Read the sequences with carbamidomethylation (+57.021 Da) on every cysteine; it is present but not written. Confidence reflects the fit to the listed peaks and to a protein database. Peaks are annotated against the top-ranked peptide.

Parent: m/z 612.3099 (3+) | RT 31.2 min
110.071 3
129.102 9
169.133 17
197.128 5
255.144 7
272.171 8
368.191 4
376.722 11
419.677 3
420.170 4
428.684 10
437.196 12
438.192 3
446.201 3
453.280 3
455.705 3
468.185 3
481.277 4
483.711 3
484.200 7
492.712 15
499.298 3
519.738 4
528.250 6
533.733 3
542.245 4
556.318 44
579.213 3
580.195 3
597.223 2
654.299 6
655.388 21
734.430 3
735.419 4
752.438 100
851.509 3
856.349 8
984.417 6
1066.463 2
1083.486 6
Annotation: y2 +PR = 272.17, y4 +NI = 499.30, y5 +G = 556.32, y6 +V = 655.39, y7 +P = 752.44, y7++ = 376.72, y8 +V = 851.51, b5 = 654.30, b7++ +SD = 428.68, b8 +Q = 984.42, b8++ = 492.71, b9 +V = 1083.49, b9++ = 542.25, y2-NH3 = 255.14, y7-NH3 = 735.42, b7-H2O++ = 419.68, b7-NH3++ = 420.17, b8-H2O++ = 483.71, b8-NH3++ = 484.20, b9-NH3 = 1066.46, b9-NH3++ = 533.73, internal VP-CO = 169.13, internal VP = 197.13, internal PVGN = 368.19, internal HSDQ = 468.19, internal PVGNI = 481.28, imm(H) = 110.07
Putative peptide: KMQEHSDQVPVGNIPR
Confidence: 99%
PTMs: none
Mass error: -4.2 ppm
Explained intensity: 83%
Cleavages seen: 8 of 15
Source protein: DNA replication licensing factor MCM7 (MCM7, P33993)
Species: Homo sapiens
Observed mass: 1833.908 Da
Order taken from the database: K1-H5, S6-D7, N13-I14, P15-R16

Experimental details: The sample was obtained from Homo sapiens. Fragmentation method: HCD.